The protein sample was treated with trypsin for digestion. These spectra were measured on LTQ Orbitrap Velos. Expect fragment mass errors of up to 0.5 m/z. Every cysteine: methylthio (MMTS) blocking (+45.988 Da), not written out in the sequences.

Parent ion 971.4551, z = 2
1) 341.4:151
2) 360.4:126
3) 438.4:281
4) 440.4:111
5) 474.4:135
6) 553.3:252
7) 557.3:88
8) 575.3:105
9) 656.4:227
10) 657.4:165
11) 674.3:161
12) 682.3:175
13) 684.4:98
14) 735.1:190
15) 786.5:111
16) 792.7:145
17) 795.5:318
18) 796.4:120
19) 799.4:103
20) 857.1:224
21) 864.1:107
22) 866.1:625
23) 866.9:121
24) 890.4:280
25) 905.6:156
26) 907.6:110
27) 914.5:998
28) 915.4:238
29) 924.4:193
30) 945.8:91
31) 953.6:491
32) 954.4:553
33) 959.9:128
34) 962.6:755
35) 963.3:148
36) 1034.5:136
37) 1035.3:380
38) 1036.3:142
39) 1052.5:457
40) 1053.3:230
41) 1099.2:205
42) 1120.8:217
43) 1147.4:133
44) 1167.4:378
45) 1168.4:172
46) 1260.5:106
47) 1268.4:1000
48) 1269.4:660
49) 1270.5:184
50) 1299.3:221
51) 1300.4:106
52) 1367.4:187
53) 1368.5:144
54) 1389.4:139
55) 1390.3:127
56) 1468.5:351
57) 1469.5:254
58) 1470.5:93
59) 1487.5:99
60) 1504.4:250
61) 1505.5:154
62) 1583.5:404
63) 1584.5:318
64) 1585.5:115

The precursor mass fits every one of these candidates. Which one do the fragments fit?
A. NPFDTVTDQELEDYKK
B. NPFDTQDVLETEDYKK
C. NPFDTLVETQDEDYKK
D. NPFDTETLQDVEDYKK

A (NPFDTVTDQELEDYKK). Matched b and y ions per candidate: 24 for A, 16 for B, 16 for C and 16 for D.

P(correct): 0.99
Assignments:
m/z 438.4: y3
m/z 553.3: y4
m/z 557.3: b5-H2O
m/z 575.3: b5
m/z 656.4: b6-H2O
m/z 674.3: b6
m/z 682.3: y5
m/z 684.4: y11(2+)
m/z 735.1: y12(2+)
m/z 795.5: y6
m/z 796.4: y6 iso1
m/z 866.1: y14(2+)
m/z 890.4: b8
m/z 914.5: y15(2+)
m/z 924.4: y7
m/z 962.6: prec-H2O(2+)
m/z 1034.5: y8-H2O
m/z 1052.5: y8
m/z 1053.3: y8 iso1
m/z 1147.4: b10
m/z 1167.4: y9
m/z 1168.4: y9 iso1
m/z 1260.5: b11
m/z 1268.4: y10
m/z 1269.4: y10 iso1
m/z 1367.4: y11
m/z 1368.5: y11 iso1
m/z 1389.4: b12
m/z 1390.3: b12 iso1
m/z 1468.5: y12
m/z 1469.5: y12 iso1
m/z 1487.5: b13-NH3
m/z 1504.4: b13
m/z 1505.5: b13 iso1
m/z 1583.5: y13
m/z 1584.5: y13 iso1